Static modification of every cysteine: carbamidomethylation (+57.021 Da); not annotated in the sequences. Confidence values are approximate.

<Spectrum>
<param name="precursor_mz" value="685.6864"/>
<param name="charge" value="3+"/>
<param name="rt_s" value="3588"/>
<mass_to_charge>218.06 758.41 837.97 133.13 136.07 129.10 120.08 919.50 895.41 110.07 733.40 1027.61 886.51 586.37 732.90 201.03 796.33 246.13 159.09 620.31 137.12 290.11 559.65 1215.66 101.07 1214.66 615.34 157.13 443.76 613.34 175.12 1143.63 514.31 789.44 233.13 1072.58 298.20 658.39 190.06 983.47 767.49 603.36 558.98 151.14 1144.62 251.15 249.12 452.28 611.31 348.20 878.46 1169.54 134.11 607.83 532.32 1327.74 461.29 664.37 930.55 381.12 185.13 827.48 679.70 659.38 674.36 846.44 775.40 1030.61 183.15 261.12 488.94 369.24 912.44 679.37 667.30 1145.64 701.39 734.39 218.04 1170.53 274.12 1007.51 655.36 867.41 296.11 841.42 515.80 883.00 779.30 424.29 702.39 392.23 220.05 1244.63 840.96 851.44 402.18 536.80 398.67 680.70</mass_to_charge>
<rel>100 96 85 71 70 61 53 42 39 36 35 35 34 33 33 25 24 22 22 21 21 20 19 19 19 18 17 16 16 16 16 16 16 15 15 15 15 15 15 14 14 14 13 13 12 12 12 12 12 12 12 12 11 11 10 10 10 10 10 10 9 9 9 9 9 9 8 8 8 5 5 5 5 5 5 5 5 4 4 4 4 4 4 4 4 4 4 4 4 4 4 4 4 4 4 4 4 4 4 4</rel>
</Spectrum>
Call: GCYPLHLAAWKGDAQIVR [confident, 99%]
Modifications: only the fixed ones; Formula: C93H143N27O24S; Mass error: -7.1 ppm; Matched intensity: 55%; Backbone bonds with an ion: 13 of 17; Source protein: Ankyrin repeat and SAM domain-containing protein 1A (ANKS1A, Q92625); Residues: 113-130; Observed mass: 2054.037 Da
Peaks accounted for:
mz,ion
101.07,imm Q
110.07,imm H
136.07,imm Y
157.13,LA-CO internal
159.09,imm W
175.12,y(1)
185.13,LA internal
190.06,a(2)
218.06,b(2)
233.13,YP-CO internal
251.15,LH internal
261.12,YP internal
348.20,PLH internal
381.12,b(3)
443.76,y(8)++
461.29,PLHL internal
532.32,PLHLA internal
536.80,y(9)++
558.98,y(15)+++
586.37,y(5)
603.36,PLHLAA internal
607.83,y(11)++
613.34,y(16)+++
664.37,y(12)++
701.39,y(6)
732.90,y(13)++
733.40,y(13)++ M+1
758.41,y(7)
789.44,y(14)++
837.97,y(15)++
886.51,y(8)
912.44,b(8)
919.50,y(16)++
983.47,b(9)
1072.58,y(9)
1143.63,y(10)
1169.54,b(10)
1214.66,y(11)
1215.66,y(11) M+1
1327.74,y(12)

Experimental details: The sample derives from Homo sapiens. Sample details: extract: whole proteome; method: triplex SILAC (light/medium/heavy), basic reversed-phase fractionation, Q Exactive; silac mix: light lenalidomide 1 uM, medium lenalidomide 10 uM, heavy DMSO; fraction: 19. The peptides result from digestion with trypsin. Spectra were acquired by HCD fragmentation.